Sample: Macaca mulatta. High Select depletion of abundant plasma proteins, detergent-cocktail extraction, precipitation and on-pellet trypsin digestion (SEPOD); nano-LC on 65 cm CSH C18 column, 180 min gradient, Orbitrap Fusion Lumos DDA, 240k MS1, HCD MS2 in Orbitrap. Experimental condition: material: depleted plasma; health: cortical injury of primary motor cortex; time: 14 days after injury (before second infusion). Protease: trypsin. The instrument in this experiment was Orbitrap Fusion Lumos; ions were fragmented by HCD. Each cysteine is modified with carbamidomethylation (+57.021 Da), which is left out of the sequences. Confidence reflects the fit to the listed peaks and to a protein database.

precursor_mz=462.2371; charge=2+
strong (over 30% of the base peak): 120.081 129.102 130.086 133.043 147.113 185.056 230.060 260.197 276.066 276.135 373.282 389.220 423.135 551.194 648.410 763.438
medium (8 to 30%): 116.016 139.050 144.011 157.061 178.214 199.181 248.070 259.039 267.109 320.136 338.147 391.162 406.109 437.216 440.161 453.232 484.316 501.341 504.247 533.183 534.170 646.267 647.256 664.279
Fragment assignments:
147.113  y1
260.197  y2
373.282  y3
501.341  y4
648.410  y5
763.438  y6
276.066  b2
423.135  b3
551.194  b4
664.279  b5
129.102  y1-18
130.086  y1-17
484.316  y4-17
533.183  b4-18
534.170  b4-17
646.267  b5-18
647.256  b5-17
133.043  a1
248.070  a2
453.232  precursor-18^2+
276.135  FQ internal
389.220  FQL internal
391.162  DFQ internal
504.247  DFQL internal
120.081  immonium F
Rank 1: CDFQLLK [99%]
PTMs: only the fixed ones
Elemental formula: C41H66N10O12S
Theoretical neutral mass: 922.4582 Da
Precursor mass error: +1.5 ppm
Explained intensity: 78%
Neutral mass: 922.460 Da
Stretches of unproven order: none